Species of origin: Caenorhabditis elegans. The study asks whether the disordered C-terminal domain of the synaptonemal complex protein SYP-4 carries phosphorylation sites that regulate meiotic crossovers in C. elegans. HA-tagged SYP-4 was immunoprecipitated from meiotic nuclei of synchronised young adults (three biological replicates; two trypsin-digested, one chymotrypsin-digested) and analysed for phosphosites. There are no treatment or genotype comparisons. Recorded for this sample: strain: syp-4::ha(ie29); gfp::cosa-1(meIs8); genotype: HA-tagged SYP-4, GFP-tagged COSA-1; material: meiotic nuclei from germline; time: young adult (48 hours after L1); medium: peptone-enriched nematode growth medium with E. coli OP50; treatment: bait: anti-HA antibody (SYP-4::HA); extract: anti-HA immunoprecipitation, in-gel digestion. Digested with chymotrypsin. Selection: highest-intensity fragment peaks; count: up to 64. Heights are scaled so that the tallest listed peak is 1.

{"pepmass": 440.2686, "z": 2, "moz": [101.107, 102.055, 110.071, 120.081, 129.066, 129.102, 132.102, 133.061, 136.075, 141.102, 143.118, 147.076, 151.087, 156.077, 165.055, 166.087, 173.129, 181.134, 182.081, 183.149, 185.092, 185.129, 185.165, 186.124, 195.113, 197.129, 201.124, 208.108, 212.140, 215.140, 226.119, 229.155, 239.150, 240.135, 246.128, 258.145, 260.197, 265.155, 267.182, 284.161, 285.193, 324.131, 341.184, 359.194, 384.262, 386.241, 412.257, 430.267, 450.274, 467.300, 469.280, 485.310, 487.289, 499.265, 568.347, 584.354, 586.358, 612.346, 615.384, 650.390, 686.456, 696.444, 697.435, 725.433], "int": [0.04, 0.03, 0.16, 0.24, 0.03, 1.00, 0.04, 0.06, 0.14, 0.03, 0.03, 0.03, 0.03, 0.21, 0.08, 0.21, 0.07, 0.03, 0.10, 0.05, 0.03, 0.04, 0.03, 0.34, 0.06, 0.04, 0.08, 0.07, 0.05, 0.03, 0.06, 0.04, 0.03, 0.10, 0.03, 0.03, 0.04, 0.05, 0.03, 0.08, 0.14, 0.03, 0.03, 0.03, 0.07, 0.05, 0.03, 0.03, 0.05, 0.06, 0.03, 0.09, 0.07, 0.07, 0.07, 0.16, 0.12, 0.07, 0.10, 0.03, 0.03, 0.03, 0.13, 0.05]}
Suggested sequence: KTTVGKVF
Certainty: high
PTMs: none
Chemical formula: C41H70N10O11
Theoretical neutral mass: 878.5226 Da
Error: +0.1 ppm
Share of listed intensity explained: 26%
Bonds covered: 5 of 7
Explained peaks:
- 101.107: a1
- 120.081: F immonium
- 166.087: y1
- 212.140: b2-18
- 240.135: int. TVG-18
- 258.145: int. TVG
- 265.155: y2
- 285.193: int. VGK
- 359.194: int. TTVG
- 384.262: int. VGKV
- 386.241: int. TVGK
- 412.257: b4-18
- 430.267: b4
- 450.274: y4
- 469.280: b5-18
- 487.289: b5
- 615.384: b6
- 650.390: y6
- 696.444: b7-18